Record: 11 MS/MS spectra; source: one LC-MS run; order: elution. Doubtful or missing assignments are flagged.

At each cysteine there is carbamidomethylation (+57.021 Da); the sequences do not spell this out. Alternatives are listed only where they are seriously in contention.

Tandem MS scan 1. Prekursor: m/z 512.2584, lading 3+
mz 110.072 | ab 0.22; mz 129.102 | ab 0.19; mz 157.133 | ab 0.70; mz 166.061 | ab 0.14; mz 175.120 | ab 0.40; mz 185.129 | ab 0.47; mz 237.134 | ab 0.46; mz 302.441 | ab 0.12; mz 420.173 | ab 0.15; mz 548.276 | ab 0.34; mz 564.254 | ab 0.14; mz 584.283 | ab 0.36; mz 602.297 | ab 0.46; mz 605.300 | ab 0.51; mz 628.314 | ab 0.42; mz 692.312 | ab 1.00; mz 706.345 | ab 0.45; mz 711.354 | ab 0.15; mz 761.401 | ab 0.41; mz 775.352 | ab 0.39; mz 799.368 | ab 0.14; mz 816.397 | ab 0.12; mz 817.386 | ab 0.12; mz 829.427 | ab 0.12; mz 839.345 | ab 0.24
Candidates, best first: {"VHTTYVQTGSQTGR": "90%"}
Protein match: DNA polymerase I (polA, A0A4Y4B5C0)
Matched peaks: 605.300 y6+, 602.297 b5+, 237.134 b2+, 706.345 y7+, 175.120 y1+, 584.283 b5-H2O+, 548.276 y5+, 110.072 immonium H, 829.427 b7+, 817.386 y8-NH3+, 816.397 y8-H2O+

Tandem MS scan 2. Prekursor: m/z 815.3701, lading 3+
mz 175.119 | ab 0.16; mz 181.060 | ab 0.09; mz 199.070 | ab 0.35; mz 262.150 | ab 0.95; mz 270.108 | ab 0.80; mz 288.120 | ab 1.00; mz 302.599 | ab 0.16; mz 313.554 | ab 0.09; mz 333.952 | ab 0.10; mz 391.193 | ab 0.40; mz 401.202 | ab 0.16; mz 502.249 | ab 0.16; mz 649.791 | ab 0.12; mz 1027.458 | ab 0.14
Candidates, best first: {"(ac)-SSAITGTQNEDRSEYTRDESR": "90%"}
Matched peaks: 288.120 b3+, 262.150 y2+, 270.108 b3-H2O+, 391.193 y3+, 199.070 b2-H2O+, 502.249 b5+, 401.202 b4+, 175.119 y1+, 1027.458 b18++

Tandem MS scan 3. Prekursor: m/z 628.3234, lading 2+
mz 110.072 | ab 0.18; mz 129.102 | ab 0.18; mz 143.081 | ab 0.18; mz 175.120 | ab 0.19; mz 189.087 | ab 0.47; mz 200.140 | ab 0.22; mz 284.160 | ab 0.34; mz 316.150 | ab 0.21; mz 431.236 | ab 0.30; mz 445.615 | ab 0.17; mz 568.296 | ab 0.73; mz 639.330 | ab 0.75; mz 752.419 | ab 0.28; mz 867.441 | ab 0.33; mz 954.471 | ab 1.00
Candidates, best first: {"STLSDLAHAQGR": "99%"}
Matched peaks: 954.471 y9+, 639.330 y6+, 568.296 y5+, 189.087 b2+, 284.160 b3-H2O+, 867.441 y8+, 431.236 y4+, 752.419 y7+, 316.150 internal LSD, 175.120 y1+, 110.072 immonium H

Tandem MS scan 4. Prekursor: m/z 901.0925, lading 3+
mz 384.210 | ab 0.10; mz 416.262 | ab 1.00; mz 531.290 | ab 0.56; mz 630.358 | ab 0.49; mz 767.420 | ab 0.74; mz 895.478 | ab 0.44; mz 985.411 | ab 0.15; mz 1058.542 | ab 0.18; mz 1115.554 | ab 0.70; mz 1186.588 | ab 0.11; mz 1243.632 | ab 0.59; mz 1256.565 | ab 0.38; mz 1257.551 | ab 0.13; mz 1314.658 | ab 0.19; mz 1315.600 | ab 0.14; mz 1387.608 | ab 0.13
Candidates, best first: {"TAVGPIHFACSDMAGAGYQHVDGAIR": "90%"}
Matched peaks: 416.262 y4+, 767.420 y7+, 1115.554 y10+, 1243.632 y12+, 531.290 y5+, 630.358 y6+, 895.478 y8+, 1256.565 b12+, 1314.658 y13+, 1058.542 y9+, 1387.608 b13+, 1186.588 y11+, 384.210 y7++

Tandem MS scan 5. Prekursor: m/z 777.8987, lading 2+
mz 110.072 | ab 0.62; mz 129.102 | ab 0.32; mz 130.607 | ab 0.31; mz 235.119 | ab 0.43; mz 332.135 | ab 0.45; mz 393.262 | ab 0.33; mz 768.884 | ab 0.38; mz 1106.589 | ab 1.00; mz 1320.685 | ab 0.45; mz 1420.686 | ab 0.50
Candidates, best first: {"HPDVPLISFTGESR": "60%"}
Matched peaks: 1106.589 y10+, 110.072 immonium H, 332.135 b3-H2O+, 1320.685 y12+, 235.119 b2+, 768.884 prec-H2O++

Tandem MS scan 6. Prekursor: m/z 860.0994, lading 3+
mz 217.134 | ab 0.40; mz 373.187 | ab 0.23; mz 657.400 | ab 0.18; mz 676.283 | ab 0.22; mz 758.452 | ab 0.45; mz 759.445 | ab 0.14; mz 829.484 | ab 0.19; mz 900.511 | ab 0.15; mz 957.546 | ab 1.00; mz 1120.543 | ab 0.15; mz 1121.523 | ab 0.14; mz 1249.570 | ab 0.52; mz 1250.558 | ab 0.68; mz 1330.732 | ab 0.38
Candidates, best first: {"AESHNHPSFIEPFQGAATGVGGIVR": "90%"}
Protein match: Phosphoribosylformylglycinamidine synthase subunit PurL (purL, A0AAJ5VBL7)
Matched peaks: 957.546 y11+, 1249.570 b11+, 758.452 y8+, 373.187 internal PFQ, 676.283 b6+, 829.484 y9+, 657.400 y7+, 900.511 y10+

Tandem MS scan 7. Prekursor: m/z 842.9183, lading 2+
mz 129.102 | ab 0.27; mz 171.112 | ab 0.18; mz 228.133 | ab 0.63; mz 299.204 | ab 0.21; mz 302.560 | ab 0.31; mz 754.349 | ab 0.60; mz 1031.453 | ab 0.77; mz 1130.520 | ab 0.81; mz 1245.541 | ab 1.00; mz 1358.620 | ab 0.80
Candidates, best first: {"GIGVLDVNYGGSTGYGR": "90%"}
Matched peaks: 1245.541 y12+, 1130.520 y11+, 1358.620 y13+, 1031.453 y10+, 228.133 b3+, 754.349 y8+, 171.112 b2+

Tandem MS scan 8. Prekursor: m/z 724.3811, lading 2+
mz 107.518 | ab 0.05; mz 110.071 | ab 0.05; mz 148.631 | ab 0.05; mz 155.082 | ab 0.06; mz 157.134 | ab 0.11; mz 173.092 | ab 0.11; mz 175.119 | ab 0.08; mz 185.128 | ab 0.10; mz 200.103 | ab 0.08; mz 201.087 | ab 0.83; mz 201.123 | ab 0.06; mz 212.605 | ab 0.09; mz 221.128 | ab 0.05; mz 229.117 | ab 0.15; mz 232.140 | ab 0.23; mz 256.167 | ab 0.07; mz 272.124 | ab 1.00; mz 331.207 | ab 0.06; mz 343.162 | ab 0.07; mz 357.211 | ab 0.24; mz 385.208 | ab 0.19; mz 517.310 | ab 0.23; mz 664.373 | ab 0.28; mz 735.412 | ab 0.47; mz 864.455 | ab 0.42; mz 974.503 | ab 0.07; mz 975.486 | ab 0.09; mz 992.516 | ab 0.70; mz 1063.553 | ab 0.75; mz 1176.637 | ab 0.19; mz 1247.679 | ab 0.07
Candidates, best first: {"AEALAQEAFSVVGR": "99%"}
Protein match: DNA polymerase I (polA, A0A4Y4B5C0)
Matched peaks: 272.124 b3+, 201.087 b2+, 1063.553 y10+, 992.516 y9+, 735.412 y7+, 864.455 y8+, 664.373 y6+, 357.211 a4+, 232.140 y2+, 517.310 y5+, 385.208 b4+, 1176.637 y11+, 157.134 internal AL-CO, 173.092 a2+, 185.128 internal AL, 975.486 y9-NH3+, 175.119 y1+, 200.103 internal AQ, 974.503 y9-H2O+, 1247.679 y12+, 256.167 internal ALA, 331.207 y3+

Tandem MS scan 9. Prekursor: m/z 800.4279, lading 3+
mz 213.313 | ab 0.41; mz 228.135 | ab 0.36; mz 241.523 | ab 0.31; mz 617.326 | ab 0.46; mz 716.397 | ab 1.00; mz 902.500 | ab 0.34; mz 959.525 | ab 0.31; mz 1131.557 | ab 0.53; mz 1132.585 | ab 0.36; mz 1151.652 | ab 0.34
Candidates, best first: {"VQYTIHGGVLTVDGGSVVEELRA": "90%"}
Protein match: Dihydroorotase (pyrC, A0AAD3X5H9)
Matched peaks: 716.397 y6+, 1131.557 y11+, 617.326 y5+, 228.135 b2+, 902.500 y8+, 959.525 y9+

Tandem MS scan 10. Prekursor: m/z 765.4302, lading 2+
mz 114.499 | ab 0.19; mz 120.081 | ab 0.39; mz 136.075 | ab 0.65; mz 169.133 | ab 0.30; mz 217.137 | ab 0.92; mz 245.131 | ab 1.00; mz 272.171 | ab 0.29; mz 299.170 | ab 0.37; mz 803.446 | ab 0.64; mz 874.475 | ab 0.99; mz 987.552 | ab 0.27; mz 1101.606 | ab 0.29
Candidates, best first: {"LMLANLAAALYTHK": "90%"}
Protein match: Large ribosomal subunit protein bL17 (rplQ, A0A4Y4B5E9)
Matched peaks: 245.131 b2+, 874.475 y8+, 217.137 a2+, 136.075 immonium Y, 803.446 y7+, 299.170 internal LAN, 1101.606 y10+, 987.552 y9+

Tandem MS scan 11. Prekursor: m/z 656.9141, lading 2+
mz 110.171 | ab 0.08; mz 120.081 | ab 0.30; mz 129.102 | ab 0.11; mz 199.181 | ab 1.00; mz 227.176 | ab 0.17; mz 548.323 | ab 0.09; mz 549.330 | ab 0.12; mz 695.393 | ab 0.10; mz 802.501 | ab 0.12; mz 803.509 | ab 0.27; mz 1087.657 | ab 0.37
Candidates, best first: {"LIGNLSGLLATLK": "60%"}
Matched peaks: 199.181 a2+, 227.176 b2+, 802.501 y8+, 129.102 y1-H2O+

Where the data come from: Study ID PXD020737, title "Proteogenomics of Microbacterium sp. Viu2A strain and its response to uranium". The analysed material came from Microbacterium sp. Sample details: strain: Viu2A. The protein sample was treated with trypsin for digestion. What were the spectra measured on? Q Exactive HF.